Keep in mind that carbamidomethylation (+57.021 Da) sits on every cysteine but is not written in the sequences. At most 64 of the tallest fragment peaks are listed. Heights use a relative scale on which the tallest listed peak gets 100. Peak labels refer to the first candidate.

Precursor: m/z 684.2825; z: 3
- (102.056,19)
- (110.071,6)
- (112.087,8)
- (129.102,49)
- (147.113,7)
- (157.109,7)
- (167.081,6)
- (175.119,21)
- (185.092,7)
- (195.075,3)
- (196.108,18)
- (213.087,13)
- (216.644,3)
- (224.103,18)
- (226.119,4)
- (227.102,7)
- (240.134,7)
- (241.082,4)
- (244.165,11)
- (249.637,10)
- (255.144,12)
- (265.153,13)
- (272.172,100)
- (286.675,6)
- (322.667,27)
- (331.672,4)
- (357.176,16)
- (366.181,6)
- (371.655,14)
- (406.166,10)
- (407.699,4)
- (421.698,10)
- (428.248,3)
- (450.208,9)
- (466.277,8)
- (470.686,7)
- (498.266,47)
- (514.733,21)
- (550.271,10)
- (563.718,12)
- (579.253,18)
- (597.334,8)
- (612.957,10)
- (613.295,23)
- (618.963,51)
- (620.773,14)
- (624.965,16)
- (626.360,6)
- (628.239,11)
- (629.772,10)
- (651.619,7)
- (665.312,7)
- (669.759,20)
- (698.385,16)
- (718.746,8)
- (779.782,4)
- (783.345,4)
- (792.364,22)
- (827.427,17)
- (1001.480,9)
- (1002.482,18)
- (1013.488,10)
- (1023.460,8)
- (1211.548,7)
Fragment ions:
102.056 → imm(E)
112.087 → imm(R-NH3)
157.109 → b2 2+
175.119 → y1
227.102 → internal PE
249.637 → y4 2+
255.144 → y2-NH3
265.153 → b4-H3PO4 2+
272.172 → y2
322.667 → b5-H3PO4 2+
371.655 → b5 2+
406.166 → b6-H3PO4 2+
470.686 → b7-H3PO4 2+
498.266 → y4
563.718 → b9-H3PO4 2+
597.334 → y5
628.239 → b10-H3PO4 2+
651.619 → precursor-H3PO4 3+
698.385 → y6
718.746 → b11-H2O 2+
827.427 → y7
1013.488 → y9
1211.548 → y11-H3PO4
Sequences that fit: {"RRFS[Phospho]DS[Phospho]EGEETVPEPR": 0.99}
Mods: phosphorylation on S4 and phosphorylation on S6; Chemical formula: C78H125N25O36P2; Bonds covered: 9 of 15; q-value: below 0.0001; Taxon: Homo sapiens; Neutral mass: 2049.826 Da; Stretches of unproven order: F3-D5, S6-E7, G8-E9, P13-E14

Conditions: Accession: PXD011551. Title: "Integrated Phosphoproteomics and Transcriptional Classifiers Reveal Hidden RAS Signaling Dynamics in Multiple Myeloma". The material is from Homo sapiens. Sample details: health: multiple myeloma; strain: AMO-1; extract: phosphopeptide enrichment (Fe3+-IMAC). The proteins had been digested by trypsin. Spectra were recorded on Q Exactive Plus using HCD fragmentation.